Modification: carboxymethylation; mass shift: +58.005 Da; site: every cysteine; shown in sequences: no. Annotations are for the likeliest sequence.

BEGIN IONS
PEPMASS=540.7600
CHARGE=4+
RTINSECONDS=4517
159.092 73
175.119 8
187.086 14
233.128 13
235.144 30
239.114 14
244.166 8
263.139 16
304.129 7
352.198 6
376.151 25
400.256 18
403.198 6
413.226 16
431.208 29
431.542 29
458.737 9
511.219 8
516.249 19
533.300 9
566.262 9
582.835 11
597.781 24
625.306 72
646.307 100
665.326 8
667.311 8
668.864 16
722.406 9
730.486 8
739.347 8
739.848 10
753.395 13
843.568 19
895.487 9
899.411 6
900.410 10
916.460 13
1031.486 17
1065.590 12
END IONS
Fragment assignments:
646.307,y10²⁺
159.092,Imm-W
625.306,y5
235.144,a2
431.542,y10³⁺ 13C
431.208,y10³⁺
376.151,PYD internal
597.781,y9²⁺
516.249,y8²⁺
1031.486,y8
263.139,b2
413.226,y3
239.114,TH internal
916.460,y7
753.395,y6
739.848,y11²⁺ 13C
458.737,y7²⁺
175.119,y1
665.326,b6-H2O
667.311,PYDYK internal
739.347,y11²⁺
Sequence: VYVSSFWPYDYKPDTHR
Confidence: 0.99
Alternative assignments: none in contention
Modifications: none; Monoisotopic mass: 2159.0112 Da; Bond coverage: 10 of 16; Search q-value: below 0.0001; Protein: Sarcalumenin (SRL, F1RK48); Taxon: Sus scrofa; Order taken from the database: V1-Y2, V3-F6, P13-D14, T15-H16

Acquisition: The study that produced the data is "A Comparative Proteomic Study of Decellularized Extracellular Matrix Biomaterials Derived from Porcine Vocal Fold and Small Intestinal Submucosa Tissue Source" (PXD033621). This one is from Sus scrofa. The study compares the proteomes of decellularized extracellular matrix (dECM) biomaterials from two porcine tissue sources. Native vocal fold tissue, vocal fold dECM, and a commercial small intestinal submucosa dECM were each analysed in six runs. Sample details: material: vocal fold; treatment: native (not decellularized). Protease for the digest: trypsin. The spectra were recorded on Orbitrap Fusion.